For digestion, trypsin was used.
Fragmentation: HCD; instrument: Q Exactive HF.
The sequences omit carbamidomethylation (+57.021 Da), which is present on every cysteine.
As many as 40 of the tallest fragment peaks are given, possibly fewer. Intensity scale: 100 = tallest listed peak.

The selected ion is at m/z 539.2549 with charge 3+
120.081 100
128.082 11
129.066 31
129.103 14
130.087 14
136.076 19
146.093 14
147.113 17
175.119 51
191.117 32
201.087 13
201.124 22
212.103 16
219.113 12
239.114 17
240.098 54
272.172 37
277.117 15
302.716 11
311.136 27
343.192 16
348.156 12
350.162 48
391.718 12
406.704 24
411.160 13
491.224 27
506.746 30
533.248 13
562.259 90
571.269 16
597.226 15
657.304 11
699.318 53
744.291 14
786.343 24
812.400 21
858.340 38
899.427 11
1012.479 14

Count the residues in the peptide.
The peptide has 14 residues.

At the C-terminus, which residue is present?
Arginine (R)

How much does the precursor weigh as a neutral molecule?
1614.743 Da, the result of (m/z minus 1.00728) times 3.

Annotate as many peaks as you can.
| m/z | ion |
|---|---|
| 120.081 | imm. F |
| 175.119 | y1 |
| 191.117 | internal-AF-CO |
| 201.087 | internal-EA |
| 219.113 | internal-AF |
| 239.114 | b2-H2O |
| 240.098 | b2-NH3 |
| 277.117 | internal-FE |
| 311.136 | b3-NH3 |
| 348.156 | internal-AFE |
| 350.162 | y6^2 |
| 406.704 | y7^2 |
| 491.224 | y4 |
| 506.746 | y9^2 |
| 533.248 | parent-H2O^3 |
| 562.259 | y5 |
| 571.269 | y10^2 |
| 657.304 | b6-H2O |
| 699.318 | y6 |
| 786.343 | b7-H2O |
| 812.400 | y7 |
| 899.427 | b8-H2O |
| 1012.479 | y9 |

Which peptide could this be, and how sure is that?
QQAFEAELHANSDR [near certain, 99%]

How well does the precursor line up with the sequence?
Theoretical m/z 539.2535; mass error +2.6 ppm.

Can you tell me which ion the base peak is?
Peak at m/z 120.081, assigned imm. F: the immonium ion of phenylalanine.

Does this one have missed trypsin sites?
No.

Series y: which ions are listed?
y1, y4, y5, y6, y7, y9 and y10.